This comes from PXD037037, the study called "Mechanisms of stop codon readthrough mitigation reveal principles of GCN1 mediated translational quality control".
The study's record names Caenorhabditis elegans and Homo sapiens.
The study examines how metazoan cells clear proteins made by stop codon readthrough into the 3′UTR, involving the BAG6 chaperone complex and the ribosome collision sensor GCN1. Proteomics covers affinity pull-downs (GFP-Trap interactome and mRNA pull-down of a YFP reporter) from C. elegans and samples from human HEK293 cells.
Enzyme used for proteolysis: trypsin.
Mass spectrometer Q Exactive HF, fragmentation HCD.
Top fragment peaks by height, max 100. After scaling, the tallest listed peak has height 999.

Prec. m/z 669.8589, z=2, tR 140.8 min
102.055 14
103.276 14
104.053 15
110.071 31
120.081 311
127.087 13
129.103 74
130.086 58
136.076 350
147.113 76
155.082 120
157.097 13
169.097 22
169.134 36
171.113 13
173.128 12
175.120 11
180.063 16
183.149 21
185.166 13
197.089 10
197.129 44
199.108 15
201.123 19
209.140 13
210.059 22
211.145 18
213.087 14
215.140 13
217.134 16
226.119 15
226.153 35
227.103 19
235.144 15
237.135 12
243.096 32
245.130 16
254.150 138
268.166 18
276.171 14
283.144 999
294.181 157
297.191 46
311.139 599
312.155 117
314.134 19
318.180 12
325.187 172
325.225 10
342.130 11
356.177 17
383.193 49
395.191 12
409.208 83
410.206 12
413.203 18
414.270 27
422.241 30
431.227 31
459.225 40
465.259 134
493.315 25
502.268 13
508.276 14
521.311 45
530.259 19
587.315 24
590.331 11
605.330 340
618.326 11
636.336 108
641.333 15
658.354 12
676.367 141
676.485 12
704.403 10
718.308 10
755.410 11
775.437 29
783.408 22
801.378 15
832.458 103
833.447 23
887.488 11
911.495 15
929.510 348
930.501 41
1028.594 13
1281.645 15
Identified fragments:
120.081	Imm-F
127.087	int. PG-28
129.103	y_1-18
130.086	y_1-17
136.076	Imm-Y
147.113	y_1
155.082	int. PG
157.097	int. GV
169.097	int. AP
169.134	int. VP-28
171.113	int. VA
197.129	int. VP
254.150	int. VPG
268.166	int. VAP
276.171	y_2-18
283.144	a_2
294.181	y_2
311.139	b_2
312.155	int. PVD
325.187	int. PGVA
383.193	int. APVD
409.208	y_3
410.206	b_3
422.241	int. PGVAP
459.225	int. PVDF
465.259	y_9(2+)
508.276	y_4
521.311	int. PGVAPV
587.315	y_5-18
605.330	y_5
658.354	y_6-18
676.367	y_6
775.437	y_7
832.458	y_8
911.495	y_9-18
929.510	y_9
930.501	b_9
Interpretation: FYVPGVAPVDFK
Certainty: almost certain, 99%
Modifications: none; Chemical formula: C67H95N13O16; Calculated monoisotopic mass: 1337.7020 Da; Precursor mass error: +1.0 ppm; Share of listed intensity explained: 83%; Bonds covered: 10 of 11; Protein's organism: Caenorhabditis elegans; Precursor neutral mass: 1337.703 Da; Stretches of unproven order: F1-Y2